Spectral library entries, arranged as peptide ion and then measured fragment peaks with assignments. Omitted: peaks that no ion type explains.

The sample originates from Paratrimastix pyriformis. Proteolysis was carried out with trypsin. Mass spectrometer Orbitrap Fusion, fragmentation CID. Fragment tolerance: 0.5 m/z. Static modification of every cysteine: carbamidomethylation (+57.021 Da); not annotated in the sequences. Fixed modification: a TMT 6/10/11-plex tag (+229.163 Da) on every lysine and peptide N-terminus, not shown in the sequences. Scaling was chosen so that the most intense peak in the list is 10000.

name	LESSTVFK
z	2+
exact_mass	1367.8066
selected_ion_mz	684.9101
# m/z	intensidad	asignación
315.4	2080	a1
343.3	3169	b1
376.3	10000	y1
377.3	1336	y1 isotope
444.4	2010	a2
472.3	7496	b2
523.3	7210	y2
559.3	2244	b3
622.4	2309	y3
628.2	965	b4-18
646.3	3863	b4
675.9	8276	p-18(2+)
723.5	2435	y4
747.4	3096	b5
793.4	1417	y5-17
810.5	3613	y5
828.5	1451	b6-18
846.5	4201	b6
897.5	9027	y6
975.7	1214	b7-18
993.7	3893	b7
1008.6	1061	y7-18
1026.6	6185	y7
Match confidence: 99%

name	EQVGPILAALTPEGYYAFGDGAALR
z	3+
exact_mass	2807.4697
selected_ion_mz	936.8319
# m/z	intensidad	asignación
359.3	862	y3 or b1
413.3	389	y4-17
483.9	2367	b7(2+)
487.3	1368	b2 or y5
519.5	3149	b8(2+)
554.9	4497	b9(2+)
586.3	583	b3
602.3	867	y6 or y11(2+)
611.6	3069	b10(2+)
643.3	1166	b4
659.4	2120	y7
660.3	428	y7 isotope
662.2	10000	b11(2+)
701.5	542	b12-18(2+)
744.0	4109	y14(2+)
806.5	2289	y8
807.5	473	y8 isotope
842.0	667	y16-18(2+)
853.5	1464	b6
854.6	600	b6 isotope
877.5	2020	y9
885.4	998	b15(2+)
1002.4	1644	b17(2+)
1037.7	1494	b8
1038.5	848	b8 isotope
1040.5	1287	y10
1041.4	695	y10 isotope
1066.5	394	b18-18(2+)
1075.9	1414	b18(2+)
1104.4	400	b19(2+)
1108.7	1250	b9
1109.8	806	b9 isotope
1203.8	488	b10-18
1221.8	1653	b10
1322.9	4163	b11
1324.0	2712	b11 isotope
1486.8	4644	y14
1487.9	3638	y14 isotope
1588.9	515	b14-17
Match confidence: 99%

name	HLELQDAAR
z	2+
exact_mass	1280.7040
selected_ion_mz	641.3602
# m/z	intensidad	asignación
317.2	6025	y3
339.4	1160	a1
367.3	3173	b1
480.3	1117	b2
483.4	2877	b6(2+)
609.4	8652	b3
610.4	1197	b3 isotope
673.3	3425	y6
722.4	1206	b4
802.4	5427	y7
850.5	1380	b5
915.6	6716	y8
965.6	10000	b6
1036.6	1362	b7
1107.7	1870	b8
Match confidence: 99%

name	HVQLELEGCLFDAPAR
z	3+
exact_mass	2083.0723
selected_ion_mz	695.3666
# m/z	intensidad	asignación
297.9	432	b3(2+)
343.3	3328	y3
354.3	715	b4(2+)
367.2	275	b1
414.3	2827	y4
415.3	634	y4 isotope
418.9	2788	b5(2+)
475.5	3030	y8(2+) or b6(2+)
511.3	269	y5-18
529.3	3137	y5
530.3	978	y5 isotope
540.0	5659	b7(2+)
568.5	3081	b8(2+) or y10(2+)
594.4	721	b3
625.2	892	y11(2+)
648.6	3635	b9(2+)
676.3	4724	y6
705.1	1569	b10(2+)
707.3	275	b4
778.7	3931	b11(2+)
789.4	1142	y7
790.4	702	y7 isotope
819.4	291	b5-17
836.4	7930	b5 or b12(2+)
871.8	10000	b13(2+)
949.6	1381	b6 or y8
1006.6	2219	y9
1078.7	443	b7
1079.5	315	b7 isotope
1135.6	849	b8
1136.7	710	b8 isotope
Match confidence: 99%

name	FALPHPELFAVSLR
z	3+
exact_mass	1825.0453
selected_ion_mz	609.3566
# m/z	intensidad	asignación
375.2	963	y3
398.4	3489	b5(2+)
448.3	835	b2
474.4	1423	y4
511.5	3032	b7(2+)
516.5	10000	y9(2+)
545.3	1464	y5
561.3	5552	b3
562.4	2053	b3 isotope
567.7	989	b8(2+)
658.4	1443	b4
659.4	626	b4 isotope
677.3	2231	b10(2+)
692.4	2563	y6
693.4	1166	y6 isotope
725.3	281	y13(2+)
795.5	6670	b5
805.5	2854	y7
806.6	1659	y7 isotope
934.5	773	y8
935.5	548	y8 isotope
1031.6	4880	y9
1032.7	2903	y9 isotope
Match confidence: 99%